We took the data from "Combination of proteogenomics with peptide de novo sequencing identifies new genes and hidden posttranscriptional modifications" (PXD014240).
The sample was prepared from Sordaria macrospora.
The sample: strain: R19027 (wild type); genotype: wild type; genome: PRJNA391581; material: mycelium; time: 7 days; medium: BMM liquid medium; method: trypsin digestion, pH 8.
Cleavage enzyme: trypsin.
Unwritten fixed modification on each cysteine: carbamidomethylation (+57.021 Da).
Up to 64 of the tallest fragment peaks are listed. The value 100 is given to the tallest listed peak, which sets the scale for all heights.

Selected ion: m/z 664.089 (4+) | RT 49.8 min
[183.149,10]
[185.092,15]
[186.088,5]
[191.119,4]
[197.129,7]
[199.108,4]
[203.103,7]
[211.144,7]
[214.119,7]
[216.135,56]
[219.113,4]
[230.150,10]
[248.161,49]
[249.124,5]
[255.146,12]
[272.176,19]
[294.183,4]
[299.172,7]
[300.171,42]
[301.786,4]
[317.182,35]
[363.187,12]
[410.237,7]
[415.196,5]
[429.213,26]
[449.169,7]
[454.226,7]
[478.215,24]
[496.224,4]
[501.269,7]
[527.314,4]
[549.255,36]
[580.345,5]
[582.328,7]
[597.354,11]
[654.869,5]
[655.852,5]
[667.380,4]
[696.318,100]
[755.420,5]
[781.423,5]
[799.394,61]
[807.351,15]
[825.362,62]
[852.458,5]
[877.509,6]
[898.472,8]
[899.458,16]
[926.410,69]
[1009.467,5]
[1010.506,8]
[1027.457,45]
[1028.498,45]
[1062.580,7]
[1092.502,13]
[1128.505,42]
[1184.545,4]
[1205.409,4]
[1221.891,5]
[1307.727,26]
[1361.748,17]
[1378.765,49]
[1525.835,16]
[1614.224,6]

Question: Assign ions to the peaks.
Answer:
- y2 +TK, 248.161
- y3 +D, 363.187
- y4 +D, 478.215
- y5 +A, 549.255
- y6 +F, 696.318
- y7 +E, 825.362
- y8 +T, 926.410
- y9 +T, 1027.457
- y10 +T, 1128.505
- y19++, 1028.498
- b2 +SK, 216.135
- b3 +T, 317.182
- b5 +PL, 527.314
- b9+++, 300.171
- b12++ +PVV, 597.354
- b13 +N, 1307.727
- b14 +A, 1378.765
- b15 +F, 1525.835
- y2-H2O, 230.150
- y7-H2O, 807.351
- b2-NH3, 199.108
- b3-H2O, 299.172
- b6-H2O, 580.345
- b14-NH3, 1361.748
- internal PL-CO, 183.149
- internal TT-H2O, 185.092
- internal NA, 186.088
- internal AF-CO, 191.119
- internal PV, 197.129
- internal TT, 203.103
- internal PL, 211.144
- internal VN, 214.119
- internal AF, 219.113
- internal FT, 249.124
- internal PVVN, 410.237
- internal FADD, 449.169
- internal PLAGD, 454.226
- internal PLAGDK, 582.328

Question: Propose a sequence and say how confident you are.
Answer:
* SKTPLAGDKPVVNAFTTTEFADDTK | 0.99

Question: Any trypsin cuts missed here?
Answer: 1: after K2.

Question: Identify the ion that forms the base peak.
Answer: The identity of the m/z 696.318 peak is y6: the last 6 residues (FADDTK), charge 1+.